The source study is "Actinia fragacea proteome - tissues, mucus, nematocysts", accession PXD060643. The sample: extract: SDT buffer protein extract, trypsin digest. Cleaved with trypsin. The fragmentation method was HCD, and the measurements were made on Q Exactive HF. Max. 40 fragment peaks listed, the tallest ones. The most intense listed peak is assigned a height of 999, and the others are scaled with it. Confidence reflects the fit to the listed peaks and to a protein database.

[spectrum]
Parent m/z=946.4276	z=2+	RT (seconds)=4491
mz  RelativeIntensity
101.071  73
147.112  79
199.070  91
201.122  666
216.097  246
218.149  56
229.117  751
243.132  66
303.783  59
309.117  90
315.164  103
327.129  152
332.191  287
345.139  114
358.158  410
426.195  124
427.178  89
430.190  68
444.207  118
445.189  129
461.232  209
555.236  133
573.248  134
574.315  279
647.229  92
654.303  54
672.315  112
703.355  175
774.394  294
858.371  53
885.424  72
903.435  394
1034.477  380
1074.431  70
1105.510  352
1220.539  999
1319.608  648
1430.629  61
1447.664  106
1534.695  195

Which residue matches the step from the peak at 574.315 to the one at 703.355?
Difference 129.040, in line with glutamate (E) (residue mass 129.043).

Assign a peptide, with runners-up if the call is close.
DLESQVDAMEAELENAK
Match confidence: 99%
Close rivals: none

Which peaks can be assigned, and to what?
{"147.112": "y1", "218.149": "y2", "332.191": "y3", "461.232": "y4", "574.315": "y5", "703.355": "y6", "774.394": "y7", "903.435": "y8", "1034.477": "y9", "1105.510": "y10", "1220.539": "y11", "1319.608": "y12", "1447.664": "y13", "1534.695": "y14", "229.117": "b2", "358.158": "b3", "445.189": "b4", "573.248": "b5", "672.315": "b6", "858.371": "b8", "315.164": "y3-17", "444.207": "y4-17", "885.424": "y8-18", "1430.629": "y13-17", "427.178": "b4-18", "555.236": "b5-18", "654.303": "b6-18", "201.122": "a2", "216.097": "internal SQ", "243.132": "internal LE", "327.129": "internal ESQ-18", "345.139": "internal ESQ", "430.190": "internal SQVD", "101.071": "Q immonium"}

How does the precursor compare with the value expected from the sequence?
The calculated m/z is 946.4331, so the error is -5.8 ppm.

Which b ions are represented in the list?
b2, b3, b4, b5, b6 and b8.